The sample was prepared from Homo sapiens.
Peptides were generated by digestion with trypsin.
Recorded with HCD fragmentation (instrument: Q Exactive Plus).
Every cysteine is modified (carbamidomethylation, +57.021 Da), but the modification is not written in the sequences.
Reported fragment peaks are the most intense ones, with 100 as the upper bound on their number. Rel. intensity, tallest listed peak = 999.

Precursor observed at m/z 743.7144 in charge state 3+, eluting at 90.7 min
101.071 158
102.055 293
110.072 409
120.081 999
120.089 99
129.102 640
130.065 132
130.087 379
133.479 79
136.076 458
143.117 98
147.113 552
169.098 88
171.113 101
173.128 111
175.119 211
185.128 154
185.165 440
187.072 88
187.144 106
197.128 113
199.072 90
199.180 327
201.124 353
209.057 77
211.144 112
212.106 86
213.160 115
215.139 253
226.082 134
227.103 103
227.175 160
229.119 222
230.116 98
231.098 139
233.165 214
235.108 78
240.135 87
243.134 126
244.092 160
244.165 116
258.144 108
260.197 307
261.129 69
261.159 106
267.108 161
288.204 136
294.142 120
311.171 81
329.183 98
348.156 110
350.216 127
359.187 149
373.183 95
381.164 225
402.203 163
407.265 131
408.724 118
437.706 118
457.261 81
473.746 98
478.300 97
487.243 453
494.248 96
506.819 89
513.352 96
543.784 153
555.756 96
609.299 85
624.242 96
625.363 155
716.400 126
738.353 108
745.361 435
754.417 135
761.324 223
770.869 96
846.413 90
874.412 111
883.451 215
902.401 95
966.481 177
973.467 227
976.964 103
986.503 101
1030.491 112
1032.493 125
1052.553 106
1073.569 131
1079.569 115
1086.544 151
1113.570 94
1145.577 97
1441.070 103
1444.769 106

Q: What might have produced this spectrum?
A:
#1 VLHEEHVELLM(+15.99)EEFAFLK (prob. 0.99)

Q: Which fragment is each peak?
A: imm(E) 102.055; imm(H) 110.072; imm(F) 120.081; y1-H2O 129.102; y1-NH3 130.087; y1 147.113; a2 185.165; b2 213.160; b4^2 240.135; y2 260.197; EFA internal 348.156; b3 350.216; b6^2 373.183; y3 407.265; y4 478.300; b8^2 487.243; b9^2 543.784; y5 625.363; b12^2 738.353; b6 745.361; y6 754.417; y7 883.451; b8 973.467; y8 1030.491; y9-CH4SO 1079.569; b9 1086.544